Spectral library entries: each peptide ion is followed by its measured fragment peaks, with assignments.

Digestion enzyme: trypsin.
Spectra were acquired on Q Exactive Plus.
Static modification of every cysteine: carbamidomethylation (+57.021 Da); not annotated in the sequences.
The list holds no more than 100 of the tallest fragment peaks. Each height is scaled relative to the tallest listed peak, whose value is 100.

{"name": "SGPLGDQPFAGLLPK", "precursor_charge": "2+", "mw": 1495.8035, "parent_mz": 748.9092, "mz_array": [129.103, 136.076, 138.122, 147.113, 149.125, 155.082, 159.091, 173.091, 183.149, 201.087, 211.145, 220.545, 240.098, 242.113, 244.165, 258.107, 268.500, 317.146, 327.130, 327.203, 337.186, 345.141, 357.249, 383.191, 394.207, 396.151, 414.161, 447.254, 509.236, 562.108, 577.225, 599.351, 655.302, 665.011, 676.876, 739.923, 742.125, 804.465, 842.511, 874.016, 899.451, 901.518, 953.541, 995.681, 1064.566, 1081.555, 1085.599, 1142.622, 1143.609, 1151.593, 1255.712, 1484.427], "intensity_array": [6, 6, 6, 11, 5, 5, 6, 6, 14, 11, 6, 7, 7, 30, 42, 18, 6, 7, 9, 20, 6, 9, 7, 11, 7, 27, 28, 6, 7, 6, 7, 10, 7, 6, 19, 7, 6, 8, 54, 6, 7, 100, 6, 6, 9, 6, 26, 33, 22, 20, 7, 6], "assignment": ["y1-H2O", "", "", "y1", "", "", "", "", "", "", "", "", "", "b3", "y2", "", "", "", "", "", "b4-H2O", "", "y3", "int. PLGD", "b5-H2O", "", "", "", "b6-H2O", "", "", "int. PFAGLL", "b7", "", "y13^2", "", "", "", "y8", "", "", "", "y9-NH3", "", "", "", "y10", "y11", "", "", "y12", ""]}
Estimated confidence: 99%